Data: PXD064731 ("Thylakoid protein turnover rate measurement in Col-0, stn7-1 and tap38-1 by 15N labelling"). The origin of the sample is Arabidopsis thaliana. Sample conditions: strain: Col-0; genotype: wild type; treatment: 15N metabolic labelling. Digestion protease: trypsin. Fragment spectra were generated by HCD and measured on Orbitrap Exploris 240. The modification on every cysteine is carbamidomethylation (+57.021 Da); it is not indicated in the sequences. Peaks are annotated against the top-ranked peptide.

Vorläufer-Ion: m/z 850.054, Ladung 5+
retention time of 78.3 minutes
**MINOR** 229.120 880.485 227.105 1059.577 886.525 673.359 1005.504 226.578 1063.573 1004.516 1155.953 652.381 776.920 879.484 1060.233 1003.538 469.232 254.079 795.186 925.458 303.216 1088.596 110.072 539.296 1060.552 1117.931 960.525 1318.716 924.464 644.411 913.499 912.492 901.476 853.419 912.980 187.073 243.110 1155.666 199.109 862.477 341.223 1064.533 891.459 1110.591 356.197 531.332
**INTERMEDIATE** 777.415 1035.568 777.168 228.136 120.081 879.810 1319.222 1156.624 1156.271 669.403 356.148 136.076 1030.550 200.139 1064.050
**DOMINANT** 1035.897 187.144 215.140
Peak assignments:
* 110.072 = imm(H)
* 120.081 = imm(F)
* 136.076 = imm(Y)
* 187.144 = a2
* 215.140 = b2
* 303.216 = y2
* 341.223 = int LVQ
* 356.148 = int PEE
* 356.197 = int QNL
* 469.232 = int PEEL
* 531.332 = y4
* 539.296 = b5-17
* 644.411 = y5
* 652.381 = b6-17
* 669.403 = b6
* 879.484 = y22^3+
* 880.485 = b8-17
* 886.525 = y7
* 912.492 = y15^2+
* 1035.568 = y26^3+
* 1035.897 = y26^3+ M+1
* 1155.666 = y10
* 1318.716 = y22^2+
* 1319.222 = y22^2+ M+1
Candidates, best first:
- TLVQNLLDSSAPEELPNHLTLHTFQYEGLVNQIIDRK	0.90
Elemental formula: C189H301N51O60
Theoretical neutral mass: 4245.2070 Da
Backbone bonds with an ion: 10 of 36
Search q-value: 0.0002
Species: Arabidopsis thaliana
Neutral mass: 4245.234 Da
Order not shown by the fragments: T1-L2, V3-L6, L7-A11, P12-L15, P16-H22, T23-E27, G28-V30, N31-Q32, I34-D35, R36-K37